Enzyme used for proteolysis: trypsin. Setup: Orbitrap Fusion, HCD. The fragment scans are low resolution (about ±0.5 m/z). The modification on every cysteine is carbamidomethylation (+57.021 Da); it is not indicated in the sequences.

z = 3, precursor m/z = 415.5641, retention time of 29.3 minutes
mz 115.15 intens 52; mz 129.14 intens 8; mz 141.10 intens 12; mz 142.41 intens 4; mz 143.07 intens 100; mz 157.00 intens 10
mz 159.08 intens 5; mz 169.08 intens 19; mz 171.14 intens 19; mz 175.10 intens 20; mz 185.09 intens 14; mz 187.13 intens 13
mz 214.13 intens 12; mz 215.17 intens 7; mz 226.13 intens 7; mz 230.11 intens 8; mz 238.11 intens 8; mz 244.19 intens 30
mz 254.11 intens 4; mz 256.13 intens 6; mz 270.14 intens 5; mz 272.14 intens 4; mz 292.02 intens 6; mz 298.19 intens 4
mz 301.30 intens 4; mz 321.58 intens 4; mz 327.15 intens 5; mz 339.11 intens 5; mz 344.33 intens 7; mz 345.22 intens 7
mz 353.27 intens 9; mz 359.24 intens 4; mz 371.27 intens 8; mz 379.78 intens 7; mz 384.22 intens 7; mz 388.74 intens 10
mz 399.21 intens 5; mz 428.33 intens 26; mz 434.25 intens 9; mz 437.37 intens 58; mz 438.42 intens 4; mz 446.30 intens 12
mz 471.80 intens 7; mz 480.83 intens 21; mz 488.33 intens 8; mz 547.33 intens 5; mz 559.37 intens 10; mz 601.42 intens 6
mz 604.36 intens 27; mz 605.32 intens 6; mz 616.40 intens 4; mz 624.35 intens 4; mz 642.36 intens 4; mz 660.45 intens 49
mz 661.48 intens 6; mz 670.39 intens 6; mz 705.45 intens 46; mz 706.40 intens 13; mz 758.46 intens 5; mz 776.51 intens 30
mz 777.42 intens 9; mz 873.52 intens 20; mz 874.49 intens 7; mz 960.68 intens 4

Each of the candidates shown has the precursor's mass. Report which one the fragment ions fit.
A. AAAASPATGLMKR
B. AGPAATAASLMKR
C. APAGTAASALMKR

Select A (AAAASPATGLMKR).

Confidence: confident, 99%
Peak identities: {"115.15": "a2", "143.07": "b2", "175.10": "y1", "214.13": "b3", "226.13": "b6-H2O^2", "353.27": "y6^2", "388.74": "y7^2", "428.33": "y8-H2O^2", "434.25": "y3", "437.37": "y8^2", "480.83": "y9^2", "547.33": "y4", "604.36": "y5", "605.32": "y5 isotope", "705.45": "y6", "706.40": "y6 isotope", "758.46": "y7-H2O", "776.51": "y7", "777.42": "y7 isotope", "873.52": "y8", "874.49": "y8 isotope", "960.68": "y9"}